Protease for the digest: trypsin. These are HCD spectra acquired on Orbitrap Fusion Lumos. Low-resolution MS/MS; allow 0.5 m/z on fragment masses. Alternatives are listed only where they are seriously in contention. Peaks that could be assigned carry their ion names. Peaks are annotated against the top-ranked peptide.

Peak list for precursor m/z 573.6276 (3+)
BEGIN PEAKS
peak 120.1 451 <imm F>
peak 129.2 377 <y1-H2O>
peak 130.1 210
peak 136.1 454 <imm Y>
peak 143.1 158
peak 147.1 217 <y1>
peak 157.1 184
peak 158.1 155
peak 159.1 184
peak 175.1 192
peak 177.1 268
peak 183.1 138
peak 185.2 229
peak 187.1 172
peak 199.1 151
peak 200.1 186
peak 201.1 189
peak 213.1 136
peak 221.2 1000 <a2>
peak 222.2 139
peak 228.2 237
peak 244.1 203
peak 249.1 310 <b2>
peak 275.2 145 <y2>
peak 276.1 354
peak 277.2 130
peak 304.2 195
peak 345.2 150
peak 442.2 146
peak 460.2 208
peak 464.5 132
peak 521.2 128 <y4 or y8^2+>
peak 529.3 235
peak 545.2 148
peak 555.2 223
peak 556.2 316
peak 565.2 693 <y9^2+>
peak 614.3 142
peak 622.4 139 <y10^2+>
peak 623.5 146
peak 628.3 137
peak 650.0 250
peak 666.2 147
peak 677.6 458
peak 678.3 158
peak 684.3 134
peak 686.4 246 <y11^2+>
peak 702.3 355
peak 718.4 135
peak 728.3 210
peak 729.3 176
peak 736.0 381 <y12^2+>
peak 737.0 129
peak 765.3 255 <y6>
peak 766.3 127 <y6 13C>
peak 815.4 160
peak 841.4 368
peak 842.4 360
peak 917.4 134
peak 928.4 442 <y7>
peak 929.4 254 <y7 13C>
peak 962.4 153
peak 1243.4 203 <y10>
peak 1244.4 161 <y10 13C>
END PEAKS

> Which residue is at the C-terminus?
Residue: lysine (K).

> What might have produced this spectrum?
TFVQDSIYDEFVKK (99%)